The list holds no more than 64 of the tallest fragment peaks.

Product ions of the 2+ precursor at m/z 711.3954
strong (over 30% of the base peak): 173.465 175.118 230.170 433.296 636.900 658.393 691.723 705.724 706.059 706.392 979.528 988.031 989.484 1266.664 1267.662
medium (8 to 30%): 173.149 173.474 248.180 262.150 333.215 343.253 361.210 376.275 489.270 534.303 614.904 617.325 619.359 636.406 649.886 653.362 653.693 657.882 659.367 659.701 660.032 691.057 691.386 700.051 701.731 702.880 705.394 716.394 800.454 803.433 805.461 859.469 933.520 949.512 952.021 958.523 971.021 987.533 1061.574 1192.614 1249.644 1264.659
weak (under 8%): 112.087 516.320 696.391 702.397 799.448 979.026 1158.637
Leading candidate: [TMT6plex]-MQGAVSAN[Deamidated]GK[TMT6plex]
Match probability: 0.99
Elemental formula: C54[13C]8H106N14[15N]2O19S; Monoisotopic mass: 1420.7750 Da; Mass error: +0.9 ppm; Intensity explained: 30%; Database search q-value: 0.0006; Protein match: Secreted protein (CTHT_0071970, G0SFS7); Location: 294-303; Species: Chaetomium thermophilum; Measured neutral mass: 1420.776 Da; Residues whose order the peaks leave open: G3-A4, A7-N8
Fragment matches: 230.170 is cleaved tag, 433.296 is y2, 989.484 is b8, 706.392 is y5, 716.394 is b5, 376.275 is y1, 361.210 is b1, 617.325 is b4, 702.880 is prec-NH3 2+, 933.520 is y8, 1061.574 is y9, 805.461 is y6, 619.359 is y4, 489.270 is b2, 859.469 is y7-NH3, 333.215 is a1, 803.433 is b6

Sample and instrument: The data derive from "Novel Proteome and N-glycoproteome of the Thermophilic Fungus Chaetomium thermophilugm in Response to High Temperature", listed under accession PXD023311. The sample material stems from Thermochaetoides thermophila. Sample details: strain: CGMCC 3.17990; material: mycelium; medium: CCM medium; time: 3 days growth; temperature: 30, 50 and 55 °C mixed in one TMT set; fraction: 1. Proteolytic enzyme: trypsin. Instrument used: Q Exactive Plus. Fragmentation used: HCD.